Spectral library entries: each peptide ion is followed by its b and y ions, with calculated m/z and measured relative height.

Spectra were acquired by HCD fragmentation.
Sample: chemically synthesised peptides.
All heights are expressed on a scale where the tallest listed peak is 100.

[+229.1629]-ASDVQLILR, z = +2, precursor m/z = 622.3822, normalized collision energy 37
[
[175.119 100] <y1>
[288.203 12] <y2>
[301.207 8] <b1>
[388.239 6] <b2>
[401.287 9] <y3>
[503.266 36] <b3>
[602.335 17] <b4>
[730.393 55] <b5>
[741.498 43] <y6>
[843.477 47] <b6>
[856.525 9] <y7>
[943.557 15] <y8>
[956.561 25] <b7>
]

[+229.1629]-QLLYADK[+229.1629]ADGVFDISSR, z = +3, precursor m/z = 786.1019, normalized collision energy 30
[
[120.081 5] <immonium F>
[175.119 26] <y1>
[262.151 5] <y2>
[349.183 5] <y3>
[358.229 30] <b1>
[462.267 100] <y4>
[471.313 23] <b2>
[584.397 21] <b3>
[645.895 16] <b7²⁺>
[681.413 14] <b8²⁺>
[712.391 86] <y11²⁺>
[724.362 7] <y6>
[738.927 95] <b9²⁺>
[747.460 16] <b4>
[767.438 40] <b10²⁺>
[769.904 7] <y12²⁺>
[805.423 12] <y13²⁺>
[816.972 19] <b11²⁺>
[818.497 9] <b5>
[823.431 2] <y7>
[880.452 72] <y8>
[886.954 16] <y14²⁺>
[890.506 9] <b12²⁺>
[933.524 51] <b6>
[943.497 19] <y15²⁺>
[948.019 98] <b13²⁺>
[995.479 9] <y9>
[1000.039 23] <y16²⁺>
[1004.561 9] <b14²⁺>
[1048.077 5] <b15²⁺>
[1066.516 7] <y10>
[1091.593 16] <b16²⁺>
]

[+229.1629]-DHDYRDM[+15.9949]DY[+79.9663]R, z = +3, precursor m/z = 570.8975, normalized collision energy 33
[
[175.119 4] <y1>
[241.632 1] <b2²⁺>
[299.145 3] <b3²⁺>
[345.197 15] <b1>
[418.149 64] <y2>
[458.727 3] <b5²⁺>
[482.256 3] <b2>
[516.241 7] <b6²⁺>
[533.176 2] <y3>
[557.705 93] <y7²⁺>
[589.759 1] <b7²⁺>
[597.283 100] <b3>
[647.272 35] <b8²⁺>
[680.211 2] <y4>
[683.748 6] <y9²⁺>
[768.787 2] <b9²⁺>
[795.238 2] <y5>
]

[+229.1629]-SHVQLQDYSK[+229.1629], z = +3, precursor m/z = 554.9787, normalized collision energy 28
[
[341.198 100] <b4²⁺>
[376.276 16] <y1>
[397.740 40] <b5²⁺>
[435.232 4] <y5²⁺>
[454.261 24] <b2>
[461.769 32] <b6²⁺>
[463.308 44] <y2>
[519.282 64] <b7²⁺>
[553.330 28] <b3>
[555.803 68] <y7²⁺>
[600.814 8] <b8²⁺>
[626.371 36] <y3>
[681.388 28] <b4>
[741.398 72] <y4>
[794.472 12] <b5>
[869.457 24] <y5>
[982.541 16] <y6>
]

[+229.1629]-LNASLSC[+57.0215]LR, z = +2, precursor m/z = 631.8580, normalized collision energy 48
[
[175.119 100] <y1>
[288.203 12] <y2>
[343.254 31] <b1>
[368.195 10] <y6²⁺>
[448.234 8] <y3>
[457.297 42] <b2>
[528.334 39] <b3>
[615.366 59] <b4>
[648.350 4] <y5>
[728.450 19] <b5>
[806.419 8] <y7>
[815.482 10] <b6>
[920.462 12] <y8>
]

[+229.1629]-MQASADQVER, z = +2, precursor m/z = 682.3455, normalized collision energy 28
[
[175.119 50] <y1>
[304.162 5] <y2>
[361.211 28] <b1>
[403.230 3] <y3>
[489.269 17] <b2>
[531.289 100] <y4>
[560.306 12] <b3>
[646.315 4] <y5>
[647.338 9] <b4>
[717.353 2] <y6>
[718.376 12] <b5>
[804.385 7] <y7>
[833.402 75] <b6>
[875.422 10] <y8>
[961.461 15] <b7>
[1003.480 18] <y9>
[1060.529 11] <b8>
[1189.572 20] <b9>
]

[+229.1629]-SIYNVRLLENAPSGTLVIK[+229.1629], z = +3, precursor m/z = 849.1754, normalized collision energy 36
[
[317.202 20] <b1>
[376.276 100] <y1>
[430.286 20] <b2>
[481.785 20] <b6²⁺>
[489.360 70] <y2>
[522.337 10] <y8²⁺>
[588.428 40] <y3>
[593.350 10] <b3>
[659.390 30] <b9²⁺>
[701.512 20] <y4>
[707.393 20] <b4>
[716.411 40] <b10²⁺>
[751.930 50] <b11²⁺>
[806.461 10] <b5>
[859.581 10] <y6>
[872.483 20] <b14²⁺>
[923.007 50] <b15²⁺>
[946.613 20] <y7>
[979.549 50] <b16²⁺>
[1029.083 60] <b17²⁺>
[1043.666 60] <y8>
[1058.620 40] <y17²⁺>
[1085.625 20] <b18²⁺>
[1114.703 10] <y9>
[1115.162 10] <y18²⁺>
[1228.746 10] <y10>
[1317.773 10] <b9>
[1502.853 10] <b11>
]

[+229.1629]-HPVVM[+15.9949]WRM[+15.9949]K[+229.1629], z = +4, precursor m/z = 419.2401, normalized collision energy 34
[
[184.118 15] <b1²⁺>
[232.645 4] <b2²⁺>
[282.179 11] <b3²⁺>
[331.713 5] <b4²⁺>
[367.229 100] <b1>
[376.276 8] <y1>
[405.231 3] <b5²⁺>
[433.249 4] <y4²⁺>
[436.577 8] <y8³⁺>
[464.282 2] <b2>
[506.767 5] <y5²⁺>
[523.311 2] <y2>
[556.301 21] <y6²⁺>
[563.350 5] <b3>
[605.836 7] <y7²⁺>
[654.362 1] <y8²⁺>
[662.419 1] <b4>
]

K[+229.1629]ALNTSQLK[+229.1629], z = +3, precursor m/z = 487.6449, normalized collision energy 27
[
[309.213 7] <y3²⁺>
[328.718 8] <b4²⁺>
[352.729 4] <y4²⁺>
[376.276 100] <y1>
[379.242 19] <b5²⁺>
[422.758 5] <b6²⁺>
[429.302 22] <b2>
[460.274 4] <y6²⁺>
[486.787 8] <b7²⁺>
[489.360 91] <y2>
[542.386 26] <b3>
[543.329 4] <b8²⁺>
[617.418 52] <y3>
[656.429 23] <b4>
[704.450 28] <y4>
[757.477 8] <b5>
[805.498 7] <y5>
[844.509 6] <b6>
]

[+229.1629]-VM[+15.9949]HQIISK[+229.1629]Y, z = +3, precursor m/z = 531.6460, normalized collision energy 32
[
[182.081 3] <y1>
[307.170 9] <b3²⁺>
[329.239 3] <b1>
[371.199 96] <b4²⁺>
[427.741 27] <b5²⁺>
[476.274 11] <b2>
[484.283 4] <b6²⁺>
[539.339 16] <y2>
[613.333 45] <b3>
[626.371 93] <y3>
[739.455 100] <y4>
[741.392 10] <b4>
[852.539 45] <y5>
[854.476 4] <b5>
[980.598 4] <y6>
]

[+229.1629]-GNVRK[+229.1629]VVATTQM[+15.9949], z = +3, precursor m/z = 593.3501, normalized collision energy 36
[
[166.053 100] <y1>
[606.403 17] <b7²⁺>
[641.922 28] <b8²⁺>
[692.445 28] <b9²⁺>
[742.969 44] <b10²⁺>
[806.999 28] <b11²⁺>
]

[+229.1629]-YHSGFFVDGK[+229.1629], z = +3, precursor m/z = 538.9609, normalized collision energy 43
[
[265.650 44] <b2²⁺>
[309.166 40] <b3²⁺>
[337.677 90] <b4²⁺>
[376.276 20] <y1>
[393.234 41] <b1>
[411.211 16] <b5²⁺>
[433.297 100] <y2>
[530.292 39] <b2>
[548.324 87] <y3>
[617.324 14] <b3>
[647.393 25] <y4>
[674.346 42] <b4>
[821.414 18] <b5>
[968.483 2] <b6>
]

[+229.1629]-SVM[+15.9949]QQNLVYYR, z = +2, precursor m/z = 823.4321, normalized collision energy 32
[
[175.119 94] <y1>
[317.202 100] <b1>
[338.182 27] <y2>
[416.271 89] <b2>
[501.246 55] <y3>
[563.306 28] <b3>
[600.314 31] <y4>
[691.365 17] <b4>
[713.398 37] <y5>
[819.423 21] <b5>
[827.441 46] <y6>
[933.466 45] <b6>
[955.500 49] <y7>
[1046.550 42] <b7>
[1083.558 63] <y8>
[1145.619 44] <b8>
[1230.594 21] <y9>
[1308.682 15] <b9>
[1329.662 11] <y10>
[1471.745 10] <b10>
]